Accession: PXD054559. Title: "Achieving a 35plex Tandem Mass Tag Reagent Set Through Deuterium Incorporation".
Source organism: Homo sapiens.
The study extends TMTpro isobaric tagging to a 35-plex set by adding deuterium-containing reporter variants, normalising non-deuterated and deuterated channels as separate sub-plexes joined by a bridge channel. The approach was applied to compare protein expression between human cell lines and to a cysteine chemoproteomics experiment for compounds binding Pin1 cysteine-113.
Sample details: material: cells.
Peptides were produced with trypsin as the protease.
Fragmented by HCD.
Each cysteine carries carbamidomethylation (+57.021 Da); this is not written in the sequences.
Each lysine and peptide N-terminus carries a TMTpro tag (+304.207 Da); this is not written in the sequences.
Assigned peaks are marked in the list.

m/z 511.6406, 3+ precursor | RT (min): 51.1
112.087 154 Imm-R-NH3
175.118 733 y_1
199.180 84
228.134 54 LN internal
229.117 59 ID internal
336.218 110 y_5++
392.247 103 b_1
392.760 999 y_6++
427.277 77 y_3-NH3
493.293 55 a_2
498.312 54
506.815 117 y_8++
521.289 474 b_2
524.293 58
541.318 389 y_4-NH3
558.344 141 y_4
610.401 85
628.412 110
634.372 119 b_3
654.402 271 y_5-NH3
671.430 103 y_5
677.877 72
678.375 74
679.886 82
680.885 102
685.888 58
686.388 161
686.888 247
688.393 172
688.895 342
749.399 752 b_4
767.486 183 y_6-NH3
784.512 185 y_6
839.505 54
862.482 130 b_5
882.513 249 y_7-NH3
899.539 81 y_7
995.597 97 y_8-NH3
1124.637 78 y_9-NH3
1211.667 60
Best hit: SEIDLLNIRR
ID confidence: 99%
Elemental formula: C60[13C]7H118N18[15N]2O20 | Monoisotopic mass: 1531.9007 Da | Precursor error: -0.5 ppm | Share of listed intensity explained: 76% | Backbone bonds with an ion: 7 of 9 | From protein: Annexin A6 (ANXA6, P08133) | Location: 630-639 | Order not fixed by the main ion series: N7-R9